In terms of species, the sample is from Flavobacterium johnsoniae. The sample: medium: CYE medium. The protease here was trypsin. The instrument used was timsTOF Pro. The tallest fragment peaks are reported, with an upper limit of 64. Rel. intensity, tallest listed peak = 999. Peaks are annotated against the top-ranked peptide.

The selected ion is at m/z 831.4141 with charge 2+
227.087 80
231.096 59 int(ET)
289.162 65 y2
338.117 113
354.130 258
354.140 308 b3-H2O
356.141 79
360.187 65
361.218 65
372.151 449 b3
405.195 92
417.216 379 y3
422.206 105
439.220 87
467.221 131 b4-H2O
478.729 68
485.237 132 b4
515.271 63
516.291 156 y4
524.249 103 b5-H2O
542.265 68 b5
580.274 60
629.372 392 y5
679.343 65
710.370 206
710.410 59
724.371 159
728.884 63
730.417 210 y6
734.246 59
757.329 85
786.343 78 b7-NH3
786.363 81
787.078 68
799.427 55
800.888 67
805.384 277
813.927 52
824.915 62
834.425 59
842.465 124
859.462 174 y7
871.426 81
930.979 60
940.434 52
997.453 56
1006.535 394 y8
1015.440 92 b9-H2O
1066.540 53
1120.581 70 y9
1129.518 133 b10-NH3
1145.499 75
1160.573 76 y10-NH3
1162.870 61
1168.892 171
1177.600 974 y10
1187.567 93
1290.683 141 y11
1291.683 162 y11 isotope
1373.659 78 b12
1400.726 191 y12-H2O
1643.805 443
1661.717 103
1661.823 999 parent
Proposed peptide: ENQIGNFETLVQNR (0.99)
Mods: none
Chemical formula: C70H112N22O25
Error: -2.0 ppm
Intensity explained: 61%
Bonds covered: 10 of 13
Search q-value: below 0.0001
Source protein: Uncharacterized protein (SAMN05444388_11161, A0A1M5TBR5)
Organism: Flavobacterium johnsoniae
Precursor neutral mass: 1660.814 Da
Order not fixed by the main ion series: E1-Q3, N13-R14